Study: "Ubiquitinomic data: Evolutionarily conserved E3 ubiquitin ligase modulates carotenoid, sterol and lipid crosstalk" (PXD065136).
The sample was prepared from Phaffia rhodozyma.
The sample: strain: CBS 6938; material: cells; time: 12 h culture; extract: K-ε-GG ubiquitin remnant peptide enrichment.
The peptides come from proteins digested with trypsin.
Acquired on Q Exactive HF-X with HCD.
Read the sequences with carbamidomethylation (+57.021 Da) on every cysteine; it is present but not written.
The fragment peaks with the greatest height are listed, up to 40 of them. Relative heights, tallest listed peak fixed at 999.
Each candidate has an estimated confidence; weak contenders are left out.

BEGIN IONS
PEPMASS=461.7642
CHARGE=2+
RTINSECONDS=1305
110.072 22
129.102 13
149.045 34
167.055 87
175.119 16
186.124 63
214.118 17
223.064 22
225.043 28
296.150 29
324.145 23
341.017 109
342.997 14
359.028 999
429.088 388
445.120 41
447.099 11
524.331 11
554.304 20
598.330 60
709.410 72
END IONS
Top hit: NVGQLVHR (90%)
Formula: C39H67N15O11; Explained intensity: 10%; Measured neutral mass: 921.514 Da; Order taken from the database: N1-V2, G3-Q4, L5-H7
Fragment ions:
m/z 110.072: imm(H)
m/z 175.119: y1
m/z 186.124: a2
m/z 214.118: b2
m/z 524.331: y4
m/z 709.410: y6